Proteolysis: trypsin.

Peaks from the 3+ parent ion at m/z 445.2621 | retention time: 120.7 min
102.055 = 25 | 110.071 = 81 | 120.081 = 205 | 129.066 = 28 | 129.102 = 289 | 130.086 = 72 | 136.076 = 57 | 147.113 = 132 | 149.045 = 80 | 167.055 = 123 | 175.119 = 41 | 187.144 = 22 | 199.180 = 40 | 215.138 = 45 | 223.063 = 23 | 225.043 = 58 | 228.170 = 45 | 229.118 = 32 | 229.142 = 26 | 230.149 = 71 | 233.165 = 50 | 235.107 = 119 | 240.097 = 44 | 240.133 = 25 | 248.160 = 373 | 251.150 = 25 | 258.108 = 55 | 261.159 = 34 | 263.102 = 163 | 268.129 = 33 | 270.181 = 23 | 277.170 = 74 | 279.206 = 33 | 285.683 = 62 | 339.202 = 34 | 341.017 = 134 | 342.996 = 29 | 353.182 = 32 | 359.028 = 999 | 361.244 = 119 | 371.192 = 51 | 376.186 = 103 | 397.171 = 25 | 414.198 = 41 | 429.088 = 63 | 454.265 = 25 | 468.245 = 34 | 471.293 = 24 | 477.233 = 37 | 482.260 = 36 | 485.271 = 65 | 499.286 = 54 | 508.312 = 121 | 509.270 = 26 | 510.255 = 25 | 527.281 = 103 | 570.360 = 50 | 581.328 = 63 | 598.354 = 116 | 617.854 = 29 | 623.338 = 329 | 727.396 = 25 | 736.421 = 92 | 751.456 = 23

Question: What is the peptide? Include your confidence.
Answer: VKEQLIDFITK
Assignment confidence: confident, 99%

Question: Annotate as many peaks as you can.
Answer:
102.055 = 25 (immonium E) | 110.071 = 81 (unassigned) | 120.081 = 205 (immonium F) | 129.066 = 28 (unassigned) | 129.102 = 289 (y1-H2O) | 130.086 = 72 (y1-NH3) | 136.076 = 57 (unassigned) | 147.113 = 132 (y1) | 149.045 = 80 (unassigned) | 167.055 = 123 (unassigned) | 175.119 = 41 (unassigned) | 187.144 = 22 (unassigned) | 199.180 = 40 (unassigned) | 215.138 = 45 (unassigned) | 223.063 = 23 (unassigned) | 225.043 = 58 (unassigned) | 228.170 = 45 (b2) | 229.118 = 32 (unassigned) | 229.142 = 26 (unassigned) | 230.149 = 71 (y2-H2O) | 233.165 = 50 (unassigned) | 235.107 = 119 (unassigned) | 240.097 = 44 (unassigned) | 240.133 = 25 (unassigned) | 248.160 = 373 (y2) | 251.150 = 25 (unassigned) | 258.108 = 55 (unassigned) | 261.159 = 34 (unassigned) | 263.102 = 163 (unassigned) | 268.129 = 33 (unassigned) | 270.181 = 23 (unassigned) | 277.170 = 74 (unassigned) | 279.206 = 33 (unassigned) | 285.683 = 62 (unassigned) | 339.202 = 34 (b3-H2O) | 341.017 = 134 (unassigned) | 342.996 = 29 (unassigned) | 353.182 = 32 (int(EQL-H2O)) | 359.028 = 999 (unassigned) | 361.244 = 119 (y3) | 371.192 = 51 (int(EQL)) | 376.186 = 103 (int(IDF)) | 397.171 = 25 (unassigned) | 414.198 = 41 (unassigned) | 429.088 = 63 (unassigned) | 454.265 = 25 (unassigned) | 468.245 = 34 (b4-NH3) | 471.293 = 24 (unassigned) | 477.233 = 37 (int(DFIT)) | 482.260 = 36 (unassigned) | 485.271 = 65 (b4) | 499.286 = 54 (int(KEQL)) | 508.312 = 121 (y4) | 509.270 = 26 (unassigned) | 510.255 = 25 (unassigned) | 527.281 = 103 (unassigned) | 570.360 = 50 (a5) | 581.328 = 63 (b5-NH3) | 598.354 = 116 (b5) | 617.854 = 29 (y10^2+) | 623.338 = 329 (y5) | 727.396 = 25 (unassigned) | 736.421 = 92 (y6) | 751.456 = 23 (unassigned)